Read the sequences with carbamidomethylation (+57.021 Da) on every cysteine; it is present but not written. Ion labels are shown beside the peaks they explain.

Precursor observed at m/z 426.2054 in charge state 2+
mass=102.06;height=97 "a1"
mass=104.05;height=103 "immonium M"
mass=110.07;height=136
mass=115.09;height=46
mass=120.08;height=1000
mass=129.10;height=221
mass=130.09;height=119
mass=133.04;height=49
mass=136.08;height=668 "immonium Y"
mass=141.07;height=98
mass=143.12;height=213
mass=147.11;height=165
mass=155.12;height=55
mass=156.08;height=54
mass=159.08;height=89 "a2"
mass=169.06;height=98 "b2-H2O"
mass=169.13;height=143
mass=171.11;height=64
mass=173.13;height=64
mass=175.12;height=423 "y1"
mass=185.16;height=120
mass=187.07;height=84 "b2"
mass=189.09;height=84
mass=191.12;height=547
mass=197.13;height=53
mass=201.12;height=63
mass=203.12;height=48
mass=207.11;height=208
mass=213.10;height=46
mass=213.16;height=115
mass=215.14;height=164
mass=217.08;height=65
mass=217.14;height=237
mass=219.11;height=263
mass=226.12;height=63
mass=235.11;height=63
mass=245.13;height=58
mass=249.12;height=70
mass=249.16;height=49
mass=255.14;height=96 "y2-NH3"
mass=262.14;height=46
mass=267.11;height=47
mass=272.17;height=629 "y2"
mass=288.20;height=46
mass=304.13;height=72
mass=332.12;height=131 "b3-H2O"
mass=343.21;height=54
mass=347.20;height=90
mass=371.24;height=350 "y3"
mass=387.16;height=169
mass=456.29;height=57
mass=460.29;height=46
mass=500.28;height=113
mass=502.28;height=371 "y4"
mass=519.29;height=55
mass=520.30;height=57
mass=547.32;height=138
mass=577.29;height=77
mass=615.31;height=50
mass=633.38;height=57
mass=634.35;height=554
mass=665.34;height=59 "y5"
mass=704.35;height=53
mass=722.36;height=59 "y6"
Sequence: EGYMVPR
Probability: 90%
Close rivals: none found
Molecular formula: C37H58N10O11S
Theoretical neutral mass: 850.4007 Da
Matched intensity: 33%
Cleavages seen: 6 of 6
Precursor neutral mass: 850.396 Da
Order not fixed by the main ion series: none

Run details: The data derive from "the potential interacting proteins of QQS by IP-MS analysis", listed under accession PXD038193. Derived from Arabidopsis thaliana. Recorded for this sample: material: anthers; time: flower stage 12-15; genotype: QQS overexpression (35S:QQS-Flag); extract: anti-FLAG immunoprecipitation. The proteins underwent trypsin digestion. Acquisition: HCD on LTQ.